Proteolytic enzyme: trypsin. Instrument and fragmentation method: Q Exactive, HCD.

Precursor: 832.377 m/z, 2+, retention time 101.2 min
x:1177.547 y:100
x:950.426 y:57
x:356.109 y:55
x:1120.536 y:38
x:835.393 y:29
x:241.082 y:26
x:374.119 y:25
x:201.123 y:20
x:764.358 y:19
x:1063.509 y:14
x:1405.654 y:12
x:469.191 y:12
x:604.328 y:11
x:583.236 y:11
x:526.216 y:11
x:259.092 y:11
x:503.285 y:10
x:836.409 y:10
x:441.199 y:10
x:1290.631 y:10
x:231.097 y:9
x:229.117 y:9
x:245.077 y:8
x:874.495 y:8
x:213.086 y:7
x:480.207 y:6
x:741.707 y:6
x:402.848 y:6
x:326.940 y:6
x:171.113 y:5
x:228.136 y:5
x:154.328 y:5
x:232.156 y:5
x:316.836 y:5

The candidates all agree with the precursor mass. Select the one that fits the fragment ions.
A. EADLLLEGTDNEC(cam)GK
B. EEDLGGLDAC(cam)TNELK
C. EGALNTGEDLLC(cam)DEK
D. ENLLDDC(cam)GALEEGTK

Option: B; peptide: EEDLGGLDAC(cam)TNELK.

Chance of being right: 99%
Ions assigned:
  171.113 internal LG
  201.123 internal DL-CO
  228.136 internal LGG
  229.117 internal DL
  231.097 a2
  241.082 b2-H2O
  245.077 internal ED
  259.092 b2
  356.109 b3-H2O
  374.119 b3
  469.191 b4-H2O
  503.285 y4
  526.216 b5-H2O
  583.236 b6-H2O
  604.328 y5
  764.358 y6
  835.393 y7
  950.426 y8
  1063.509 y9
  1120.536 y10
  1177.547 y11
  1290.631 y12
  1405.654 y13